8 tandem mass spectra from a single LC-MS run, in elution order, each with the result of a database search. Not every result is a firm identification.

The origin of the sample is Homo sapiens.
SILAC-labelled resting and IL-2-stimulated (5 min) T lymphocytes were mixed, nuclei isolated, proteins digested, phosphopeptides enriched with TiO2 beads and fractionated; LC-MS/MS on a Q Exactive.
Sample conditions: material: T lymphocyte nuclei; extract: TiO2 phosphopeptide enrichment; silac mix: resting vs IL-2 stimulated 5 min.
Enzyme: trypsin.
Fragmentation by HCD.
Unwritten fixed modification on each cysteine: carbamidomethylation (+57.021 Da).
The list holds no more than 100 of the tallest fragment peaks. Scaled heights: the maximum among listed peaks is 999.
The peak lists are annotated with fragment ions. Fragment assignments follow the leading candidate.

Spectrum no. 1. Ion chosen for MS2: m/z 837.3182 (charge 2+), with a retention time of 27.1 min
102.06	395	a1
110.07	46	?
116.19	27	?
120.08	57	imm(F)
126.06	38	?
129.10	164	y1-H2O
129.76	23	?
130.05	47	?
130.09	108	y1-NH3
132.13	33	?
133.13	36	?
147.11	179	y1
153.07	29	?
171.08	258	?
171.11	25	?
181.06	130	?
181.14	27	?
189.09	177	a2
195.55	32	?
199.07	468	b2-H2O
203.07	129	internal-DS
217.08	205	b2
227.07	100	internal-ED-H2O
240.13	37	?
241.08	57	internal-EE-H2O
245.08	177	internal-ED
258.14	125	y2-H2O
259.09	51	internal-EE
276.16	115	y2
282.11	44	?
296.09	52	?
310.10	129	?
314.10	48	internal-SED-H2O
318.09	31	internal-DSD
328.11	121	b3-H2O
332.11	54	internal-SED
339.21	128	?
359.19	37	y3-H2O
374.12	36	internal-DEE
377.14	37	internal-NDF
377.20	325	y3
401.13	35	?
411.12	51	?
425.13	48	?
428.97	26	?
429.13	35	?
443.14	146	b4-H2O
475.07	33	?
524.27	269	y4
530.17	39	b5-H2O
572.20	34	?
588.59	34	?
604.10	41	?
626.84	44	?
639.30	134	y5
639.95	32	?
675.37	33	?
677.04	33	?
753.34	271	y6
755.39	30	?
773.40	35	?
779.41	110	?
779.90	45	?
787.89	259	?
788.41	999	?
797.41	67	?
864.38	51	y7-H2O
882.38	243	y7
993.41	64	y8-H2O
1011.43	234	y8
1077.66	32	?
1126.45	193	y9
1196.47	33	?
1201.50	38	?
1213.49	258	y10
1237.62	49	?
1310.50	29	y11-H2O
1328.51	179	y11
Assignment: ESEDSDEENDFTEK (99%)
Chemical formula: C66H96N16O35

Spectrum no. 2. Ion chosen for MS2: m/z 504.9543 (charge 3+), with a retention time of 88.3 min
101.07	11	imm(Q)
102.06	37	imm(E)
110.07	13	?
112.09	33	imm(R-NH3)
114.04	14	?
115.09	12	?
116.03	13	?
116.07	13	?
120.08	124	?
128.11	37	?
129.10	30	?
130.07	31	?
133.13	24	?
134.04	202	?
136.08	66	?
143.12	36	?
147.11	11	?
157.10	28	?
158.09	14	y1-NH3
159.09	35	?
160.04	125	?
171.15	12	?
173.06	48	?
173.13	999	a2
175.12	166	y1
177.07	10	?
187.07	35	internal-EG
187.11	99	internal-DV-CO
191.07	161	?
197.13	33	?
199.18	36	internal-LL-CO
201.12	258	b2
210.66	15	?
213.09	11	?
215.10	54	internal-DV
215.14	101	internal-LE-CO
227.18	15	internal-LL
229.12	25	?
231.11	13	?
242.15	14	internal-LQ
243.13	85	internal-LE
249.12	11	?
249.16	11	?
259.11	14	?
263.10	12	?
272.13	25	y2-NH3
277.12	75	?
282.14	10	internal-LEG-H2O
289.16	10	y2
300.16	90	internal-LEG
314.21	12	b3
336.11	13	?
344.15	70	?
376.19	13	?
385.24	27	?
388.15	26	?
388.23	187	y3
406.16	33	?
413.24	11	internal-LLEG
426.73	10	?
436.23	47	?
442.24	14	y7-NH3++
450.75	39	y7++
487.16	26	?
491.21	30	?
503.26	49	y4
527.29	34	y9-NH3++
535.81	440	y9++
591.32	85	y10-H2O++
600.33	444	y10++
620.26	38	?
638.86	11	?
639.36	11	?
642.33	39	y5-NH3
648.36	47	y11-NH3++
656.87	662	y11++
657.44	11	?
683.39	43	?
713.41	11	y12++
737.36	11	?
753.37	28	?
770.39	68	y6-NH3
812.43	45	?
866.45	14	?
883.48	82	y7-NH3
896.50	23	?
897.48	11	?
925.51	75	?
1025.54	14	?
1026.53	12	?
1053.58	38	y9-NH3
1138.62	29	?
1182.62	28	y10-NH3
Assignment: SLLEGLLQRDVNR (99%)
Chemical formula: C64H113N21O21

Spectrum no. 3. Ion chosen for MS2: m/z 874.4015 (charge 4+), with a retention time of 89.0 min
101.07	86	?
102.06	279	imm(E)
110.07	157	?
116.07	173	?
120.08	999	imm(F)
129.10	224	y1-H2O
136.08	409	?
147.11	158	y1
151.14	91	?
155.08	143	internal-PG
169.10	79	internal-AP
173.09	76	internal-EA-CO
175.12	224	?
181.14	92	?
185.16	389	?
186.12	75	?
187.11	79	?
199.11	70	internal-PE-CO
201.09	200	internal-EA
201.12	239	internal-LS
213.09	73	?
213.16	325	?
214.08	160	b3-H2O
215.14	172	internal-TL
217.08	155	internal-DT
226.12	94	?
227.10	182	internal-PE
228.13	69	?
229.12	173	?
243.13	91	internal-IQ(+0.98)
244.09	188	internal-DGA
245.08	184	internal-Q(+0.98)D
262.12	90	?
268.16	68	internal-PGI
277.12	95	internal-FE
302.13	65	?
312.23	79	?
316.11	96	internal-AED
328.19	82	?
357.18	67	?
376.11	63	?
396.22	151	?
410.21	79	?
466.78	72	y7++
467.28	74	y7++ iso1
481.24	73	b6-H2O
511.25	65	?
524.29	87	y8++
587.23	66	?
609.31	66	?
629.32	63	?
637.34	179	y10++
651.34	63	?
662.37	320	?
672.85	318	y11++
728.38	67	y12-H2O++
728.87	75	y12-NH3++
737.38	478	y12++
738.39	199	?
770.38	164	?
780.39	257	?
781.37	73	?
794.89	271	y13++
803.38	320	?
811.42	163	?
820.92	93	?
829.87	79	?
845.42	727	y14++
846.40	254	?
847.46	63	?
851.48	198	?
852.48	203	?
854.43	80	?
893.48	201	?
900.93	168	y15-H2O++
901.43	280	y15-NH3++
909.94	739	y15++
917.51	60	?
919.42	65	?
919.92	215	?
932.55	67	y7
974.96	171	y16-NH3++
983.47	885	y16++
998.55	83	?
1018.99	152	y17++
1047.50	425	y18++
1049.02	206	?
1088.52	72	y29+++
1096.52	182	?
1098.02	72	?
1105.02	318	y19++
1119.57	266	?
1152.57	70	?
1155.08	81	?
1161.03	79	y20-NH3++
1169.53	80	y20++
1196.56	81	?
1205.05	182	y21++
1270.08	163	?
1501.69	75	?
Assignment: GSSPGIQ(+0.98)DTLEAEDGAFETDEAPEDRILSCRK (75%) or GSSPGIQDTLEAEDGAFETDEAPEDRILSCRK isolated at M+1 (20%)
A deamidated peptide is hard to tell from a heavier isotope of the unmodified one.

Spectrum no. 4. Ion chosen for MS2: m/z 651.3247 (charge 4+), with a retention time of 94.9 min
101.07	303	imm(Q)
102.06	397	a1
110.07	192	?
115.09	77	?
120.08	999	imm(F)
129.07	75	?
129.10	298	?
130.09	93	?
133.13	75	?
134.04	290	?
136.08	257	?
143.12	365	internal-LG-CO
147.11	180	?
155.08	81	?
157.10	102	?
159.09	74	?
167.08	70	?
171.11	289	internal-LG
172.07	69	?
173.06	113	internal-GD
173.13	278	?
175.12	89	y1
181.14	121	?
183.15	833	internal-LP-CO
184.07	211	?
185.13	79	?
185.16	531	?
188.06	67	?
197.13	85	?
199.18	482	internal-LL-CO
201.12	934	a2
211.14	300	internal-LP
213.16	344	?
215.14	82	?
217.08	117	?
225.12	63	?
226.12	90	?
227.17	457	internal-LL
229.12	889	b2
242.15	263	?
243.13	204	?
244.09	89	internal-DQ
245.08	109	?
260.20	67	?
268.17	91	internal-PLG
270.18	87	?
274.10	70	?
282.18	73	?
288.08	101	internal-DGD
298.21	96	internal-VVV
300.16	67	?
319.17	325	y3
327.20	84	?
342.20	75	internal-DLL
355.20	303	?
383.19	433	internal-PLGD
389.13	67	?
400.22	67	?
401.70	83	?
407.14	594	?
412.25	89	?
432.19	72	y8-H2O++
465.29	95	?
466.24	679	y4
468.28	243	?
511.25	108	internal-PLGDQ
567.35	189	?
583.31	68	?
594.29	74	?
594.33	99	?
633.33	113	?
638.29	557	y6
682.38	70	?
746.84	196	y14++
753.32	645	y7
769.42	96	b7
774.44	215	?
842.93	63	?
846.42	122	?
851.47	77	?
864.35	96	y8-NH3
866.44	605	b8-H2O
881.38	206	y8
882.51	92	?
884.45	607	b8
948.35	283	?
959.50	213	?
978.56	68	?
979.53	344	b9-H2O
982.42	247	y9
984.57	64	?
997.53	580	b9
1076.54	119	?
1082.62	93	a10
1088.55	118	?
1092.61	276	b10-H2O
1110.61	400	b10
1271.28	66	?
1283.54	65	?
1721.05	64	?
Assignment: EVVVRADDLLPLGDQTQDGDFGSR (99%)
Chemical formula: C110H176N32O41

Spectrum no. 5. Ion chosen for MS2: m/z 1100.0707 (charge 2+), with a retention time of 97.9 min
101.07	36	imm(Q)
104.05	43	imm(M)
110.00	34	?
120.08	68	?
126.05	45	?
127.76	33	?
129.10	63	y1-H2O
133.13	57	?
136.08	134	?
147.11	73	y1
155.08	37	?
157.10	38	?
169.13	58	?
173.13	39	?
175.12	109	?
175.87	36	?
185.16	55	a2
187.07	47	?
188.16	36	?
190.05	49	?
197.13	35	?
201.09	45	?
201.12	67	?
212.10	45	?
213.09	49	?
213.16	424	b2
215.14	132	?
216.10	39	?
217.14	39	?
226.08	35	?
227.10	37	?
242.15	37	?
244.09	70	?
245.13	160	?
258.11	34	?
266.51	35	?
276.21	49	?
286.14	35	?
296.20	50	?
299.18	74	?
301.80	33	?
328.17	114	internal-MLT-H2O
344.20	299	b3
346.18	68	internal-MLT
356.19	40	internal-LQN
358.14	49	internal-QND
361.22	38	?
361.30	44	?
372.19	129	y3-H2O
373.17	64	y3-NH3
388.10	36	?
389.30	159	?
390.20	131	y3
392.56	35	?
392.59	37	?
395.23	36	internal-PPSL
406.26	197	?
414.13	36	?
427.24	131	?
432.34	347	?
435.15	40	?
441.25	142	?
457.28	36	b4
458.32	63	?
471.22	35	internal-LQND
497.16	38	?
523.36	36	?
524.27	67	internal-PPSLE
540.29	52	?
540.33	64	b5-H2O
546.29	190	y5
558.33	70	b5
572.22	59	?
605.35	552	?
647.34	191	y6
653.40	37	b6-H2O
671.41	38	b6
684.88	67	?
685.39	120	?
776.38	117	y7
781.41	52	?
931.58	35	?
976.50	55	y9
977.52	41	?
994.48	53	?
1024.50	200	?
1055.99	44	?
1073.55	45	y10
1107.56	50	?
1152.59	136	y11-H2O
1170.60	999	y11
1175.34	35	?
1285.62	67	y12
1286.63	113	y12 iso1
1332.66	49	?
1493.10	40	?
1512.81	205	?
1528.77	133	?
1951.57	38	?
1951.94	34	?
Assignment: VLMLTLQNDPPSLETGVQDK isolated at M+1 (75%) or VLMLTLQN(+0.98)DPPSLETGVQDK (10%) or VLMLTLQ(+0.98)NDPPSLETGVQDK (5%)

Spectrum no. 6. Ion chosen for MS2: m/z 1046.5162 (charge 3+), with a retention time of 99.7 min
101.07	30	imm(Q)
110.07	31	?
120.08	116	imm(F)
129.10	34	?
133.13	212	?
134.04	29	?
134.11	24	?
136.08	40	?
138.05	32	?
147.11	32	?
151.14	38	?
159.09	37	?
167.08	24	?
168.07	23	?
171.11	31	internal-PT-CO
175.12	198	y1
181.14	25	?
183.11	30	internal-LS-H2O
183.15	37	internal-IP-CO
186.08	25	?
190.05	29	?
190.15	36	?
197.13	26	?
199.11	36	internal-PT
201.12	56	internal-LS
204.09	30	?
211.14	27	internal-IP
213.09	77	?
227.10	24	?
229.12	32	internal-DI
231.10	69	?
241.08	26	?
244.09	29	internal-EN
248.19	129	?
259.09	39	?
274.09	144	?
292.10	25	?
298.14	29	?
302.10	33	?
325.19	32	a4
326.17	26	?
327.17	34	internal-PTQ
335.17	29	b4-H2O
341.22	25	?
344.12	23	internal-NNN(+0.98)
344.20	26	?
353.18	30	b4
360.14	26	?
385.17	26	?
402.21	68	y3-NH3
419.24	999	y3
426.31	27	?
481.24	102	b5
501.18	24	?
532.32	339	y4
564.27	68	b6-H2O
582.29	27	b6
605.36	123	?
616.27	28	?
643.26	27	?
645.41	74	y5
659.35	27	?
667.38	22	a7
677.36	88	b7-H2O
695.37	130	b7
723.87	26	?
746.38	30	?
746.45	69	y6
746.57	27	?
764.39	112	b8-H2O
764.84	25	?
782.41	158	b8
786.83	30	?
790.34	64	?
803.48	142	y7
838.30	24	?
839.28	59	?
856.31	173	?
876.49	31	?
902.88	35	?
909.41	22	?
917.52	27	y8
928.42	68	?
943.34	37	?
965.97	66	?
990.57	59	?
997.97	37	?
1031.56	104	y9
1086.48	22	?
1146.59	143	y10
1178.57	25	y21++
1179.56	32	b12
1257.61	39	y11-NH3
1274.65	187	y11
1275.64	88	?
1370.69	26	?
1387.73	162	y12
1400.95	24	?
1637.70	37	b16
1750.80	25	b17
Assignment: PGPTQTLSPNGENNN(+0.98)DIIQDNNGTIIPFR (20%) or PGPTQTLSPNGENNNDIIQDNNGTIIPFR isolated at M+1 (20%) or PGPTQTLSPNGENN(+0.98)NDIIQDNNGTIIPFR (20%) or PGPTQTLSPNGEN(+0.98)NNDIIQDNNGTIIPFR (20%)

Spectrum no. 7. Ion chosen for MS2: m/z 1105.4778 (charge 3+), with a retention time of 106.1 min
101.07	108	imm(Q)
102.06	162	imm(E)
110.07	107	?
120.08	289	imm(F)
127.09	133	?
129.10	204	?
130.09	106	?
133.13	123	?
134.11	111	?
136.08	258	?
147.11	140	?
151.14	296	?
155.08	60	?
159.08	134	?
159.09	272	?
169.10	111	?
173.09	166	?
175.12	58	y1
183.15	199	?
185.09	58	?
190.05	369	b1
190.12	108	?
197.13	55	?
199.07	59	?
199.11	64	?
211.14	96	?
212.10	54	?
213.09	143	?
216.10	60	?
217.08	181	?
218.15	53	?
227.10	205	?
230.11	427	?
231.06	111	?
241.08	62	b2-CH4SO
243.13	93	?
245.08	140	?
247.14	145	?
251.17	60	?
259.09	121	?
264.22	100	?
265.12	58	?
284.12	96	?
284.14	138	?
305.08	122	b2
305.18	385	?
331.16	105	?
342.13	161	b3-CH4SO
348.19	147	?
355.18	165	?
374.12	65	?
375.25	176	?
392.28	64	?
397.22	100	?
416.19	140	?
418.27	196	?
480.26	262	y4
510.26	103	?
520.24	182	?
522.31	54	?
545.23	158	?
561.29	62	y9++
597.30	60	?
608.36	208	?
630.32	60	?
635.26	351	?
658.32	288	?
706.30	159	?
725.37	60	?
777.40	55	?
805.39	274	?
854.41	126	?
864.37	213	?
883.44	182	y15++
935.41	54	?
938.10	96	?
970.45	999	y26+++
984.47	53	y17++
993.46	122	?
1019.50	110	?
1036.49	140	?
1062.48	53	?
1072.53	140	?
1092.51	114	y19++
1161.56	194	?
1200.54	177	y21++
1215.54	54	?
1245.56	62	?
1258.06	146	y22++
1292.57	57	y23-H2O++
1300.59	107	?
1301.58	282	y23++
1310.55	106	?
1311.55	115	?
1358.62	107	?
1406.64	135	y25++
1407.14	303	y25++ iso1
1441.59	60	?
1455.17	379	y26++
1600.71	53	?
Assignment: (+42.01)-M(+15.99)DTPPLSDSESESDESLVTDRELQDAFSR (90%)
Chemical formula: C135H212N36O59S

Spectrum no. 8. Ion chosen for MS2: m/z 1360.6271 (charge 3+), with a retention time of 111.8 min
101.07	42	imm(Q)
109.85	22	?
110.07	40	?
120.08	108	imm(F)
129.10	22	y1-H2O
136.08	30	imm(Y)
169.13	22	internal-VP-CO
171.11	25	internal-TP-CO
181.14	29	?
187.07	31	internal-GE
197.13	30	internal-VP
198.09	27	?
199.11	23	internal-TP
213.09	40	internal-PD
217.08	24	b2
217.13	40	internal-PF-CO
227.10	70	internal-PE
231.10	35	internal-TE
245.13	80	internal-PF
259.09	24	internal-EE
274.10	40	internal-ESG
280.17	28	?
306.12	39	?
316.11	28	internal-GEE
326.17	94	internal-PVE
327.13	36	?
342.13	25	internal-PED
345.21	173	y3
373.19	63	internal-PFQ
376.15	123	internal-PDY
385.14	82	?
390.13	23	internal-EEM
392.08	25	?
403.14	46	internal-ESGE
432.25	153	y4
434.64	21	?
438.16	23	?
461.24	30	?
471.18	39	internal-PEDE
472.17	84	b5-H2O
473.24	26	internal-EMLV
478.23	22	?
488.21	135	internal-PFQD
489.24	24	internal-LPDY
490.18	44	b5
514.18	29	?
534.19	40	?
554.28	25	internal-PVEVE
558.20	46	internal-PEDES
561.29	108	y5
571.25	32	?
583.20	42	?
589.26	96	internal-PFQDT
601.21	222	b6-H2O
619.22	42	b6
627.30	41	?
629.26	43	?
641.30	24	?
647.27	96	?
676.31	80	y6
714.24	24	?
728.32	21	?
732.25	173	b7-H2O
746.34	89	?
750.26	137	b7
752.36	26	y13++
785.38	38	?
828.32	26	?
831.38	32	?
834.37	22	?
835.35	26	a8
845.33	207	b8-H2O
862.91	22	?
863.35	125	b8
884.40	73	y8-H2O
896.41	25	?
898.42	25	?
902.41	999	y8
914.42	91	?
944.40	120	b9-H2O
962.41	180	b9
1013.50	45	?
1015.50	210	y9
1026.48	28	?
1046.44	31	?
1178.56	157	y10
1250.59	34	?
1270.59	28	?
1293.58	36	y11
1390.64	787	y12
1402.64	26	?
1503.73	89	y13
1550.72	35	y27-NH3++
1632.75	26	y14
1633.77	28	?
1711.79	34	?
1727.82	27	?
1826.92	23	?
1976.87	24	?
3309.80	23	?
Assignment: SESGEEMLVPFQDTPVEVEQNTELPDYLPEDESPTK isolated at M+1 (80%)